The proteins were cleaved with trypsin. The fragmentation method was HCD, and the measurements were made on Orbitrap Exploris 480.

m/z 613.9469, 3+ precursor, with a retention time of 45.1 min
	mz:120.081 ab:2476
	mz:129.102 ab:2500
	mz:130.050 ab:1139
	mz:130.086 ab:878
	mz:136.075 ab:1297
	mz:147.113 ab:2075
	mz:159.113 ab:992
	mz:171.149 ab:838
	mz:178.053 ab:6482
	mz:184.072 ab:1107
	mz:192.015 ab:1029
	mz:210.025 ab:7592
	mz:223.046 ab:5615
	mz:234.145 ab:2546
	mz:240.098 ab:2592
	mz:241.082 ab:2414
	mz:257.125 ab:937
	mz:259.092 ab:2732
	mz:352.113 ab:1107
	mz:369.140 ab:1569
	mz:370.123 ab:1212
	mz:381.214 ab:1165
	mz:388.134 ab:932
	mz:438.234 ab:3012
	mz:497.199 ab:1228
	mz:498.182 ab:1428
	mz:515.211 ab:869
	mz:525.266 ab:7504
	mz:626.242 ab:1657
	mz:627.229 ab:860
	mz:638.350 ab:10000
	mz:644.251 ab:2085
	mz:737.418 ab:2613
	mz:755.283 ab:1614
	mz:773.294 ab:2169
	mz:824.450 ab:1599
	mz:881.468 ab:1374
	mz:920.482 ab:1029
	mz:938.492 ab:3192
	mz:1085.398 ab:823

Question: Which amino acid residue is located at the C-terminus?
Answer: That is lysine (K).

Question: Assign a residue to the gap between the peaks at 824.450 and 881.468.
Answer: Delta = 57.018; match: glycine (G) (residue mass 57.021).

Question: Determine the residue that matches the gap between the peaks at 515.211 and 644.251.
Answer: A difference of 129.040 is observed; it matches glutamate (E), residue mass 129.043.

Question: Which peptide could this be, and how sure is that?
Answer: QQEEEEEGGSVLSGFSK (confidence 0.99)

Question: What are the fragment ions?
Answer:
Imm-F 120.081
y(1)-H2O+ 129.102
y(1)-NH3+ 130.086
y(1)+ 147.113
y(2)+ 234.145
b(2)-NH3+ 240.098
internal-EE-H2O 241.082
b(2)+ 257.125
internal-EE 259.092
b(3)-NH3+ 369.140
internal-EEE-H2O 370.123
y(3)+ 381.214
internal-EEE 388.134
y(4)+ 438.234
b(4)-H2O+ 497.199
b(4)-NH3+ 498.182
b(4)+ 515.211
y(5)+ 525.266
b(5)-H2O+ 626.242
b(5)-NH3+ 627.229
y(6)+ 638.350
b(5)+ 644.251
y(7)+ 737.418
b(6)-H2O+ 755.283
b(6)+ 773.294
y(8)+ 824.450
y(9)+ 881.468
y(10)-H2O+ 920.482
y(10)+ 938.492
b(10)-H2O+ 1085.398

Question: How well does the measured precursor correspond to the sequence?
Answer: +1.0 ppm, based on a calculated m/z of 613.9463.

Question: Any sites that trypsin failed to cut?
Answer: No site was missed.

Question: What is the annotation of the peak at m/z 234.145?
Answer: m/z 234.145 is due to y(2)+, that is, the last 2 residues (SK), charge 1+.